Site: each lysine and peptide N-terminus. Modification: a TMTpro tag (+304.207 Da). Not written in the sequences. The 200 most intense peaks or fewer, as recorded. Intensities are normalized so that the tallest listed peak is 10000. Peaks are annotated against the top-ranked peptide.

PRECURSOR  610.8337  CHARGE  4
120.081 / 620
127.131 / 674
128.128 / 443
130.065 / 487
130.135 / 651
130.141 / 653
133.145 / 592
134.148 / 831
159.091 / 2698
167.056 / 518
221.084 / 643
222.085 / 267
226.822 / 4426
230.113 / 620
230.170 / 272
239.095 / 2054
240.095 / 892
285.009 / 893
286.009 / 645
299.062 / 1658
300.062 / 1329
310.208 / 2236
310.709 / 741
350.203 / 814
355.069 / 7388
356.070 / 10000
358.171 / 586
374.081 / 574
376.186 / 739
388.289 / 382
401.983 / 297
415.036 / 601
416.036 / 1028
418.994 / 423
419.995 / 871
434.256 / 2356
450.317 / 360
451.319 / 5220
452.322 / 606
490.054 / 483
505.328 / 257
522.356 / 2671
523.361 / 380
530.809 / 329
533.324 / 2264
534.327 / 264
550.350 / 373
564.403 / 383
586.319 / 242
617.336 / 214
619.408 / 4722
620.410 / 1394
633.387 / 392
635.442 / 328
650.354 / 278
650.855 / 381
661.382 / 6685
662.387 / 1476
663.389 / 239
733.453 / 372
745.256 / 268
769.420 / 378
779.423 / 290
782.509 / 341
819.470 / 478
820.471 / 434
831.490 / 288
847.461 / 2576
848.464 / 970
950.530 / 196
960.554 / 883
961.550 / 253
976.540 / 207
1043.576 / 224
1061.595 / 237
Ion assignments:
m/z 661.382: b_3
m/z 451.319: y_1
m/z 619.408: y_3
m/z 159.091: Imm-W
m/z 522.356: y_2
m/z 847.461: b_4
m/z 434.256: b_1
m/z 533.324: b_2
m/z 310.208: y_3++
m/z 662.387: b_3 M+1
m/z 620.410: y_3 M+1
m/z 848.464: b_4 M+1
m/z 960.554: b_5
m/z 134.148: tag reporter
m/z 310.709: y_3++ M+1
m/z 127.131: tag reporter
m/z 130.141: tag reporter
m/z 130.135: tag reporter
m/z 120.081: Imm-F
m/z 230.113: int TQ
m/z 452.322: y_1 M+1
m/z 133.145: tag reporter
m/z 358.171: int TQQ
m/z 819.470: a_4
m/z 128.128: tag reporter
m/z 820.471: a_4 M+1
m/z 633.387: a_3
m/z 523.361: y_2 M+1
m/z 733.453: y_4
m/z 534.327: b_2 M+1
m/z 505.328: a_2
m/z 961.550: b_5 M+1
m/z 663.389: b_3 M+2
m/z 1061.595: b_6
m/z 1043.576: b_6-H2O
m/z 976.540: y_6
Assignment: EVQWLTQQFENNPAK, probability 0.99
Mods: only the fixed ones
Calculated mass: 2439.3044 Da
Matched intensity: 53%
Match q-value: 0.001
Organism: Bdellovibrio bacteriovorus
Stretches of unproven order: Q7-F9, E10-N11

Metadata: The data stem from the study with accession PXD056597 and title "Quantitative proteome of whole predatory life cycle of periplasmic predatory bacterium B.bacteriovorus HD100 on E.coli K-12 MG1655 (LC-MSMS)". The sample is from Bdellovibrio bacteriovorus HD100. Recorded for this sample: strain: HD100 and K-12 MG1655; material: cell pellet; genotype: wild type; medium: Ca/HEPES buffer. The protease here was trypsin. The peptides were measured on Orbitrap Fusion Lumos.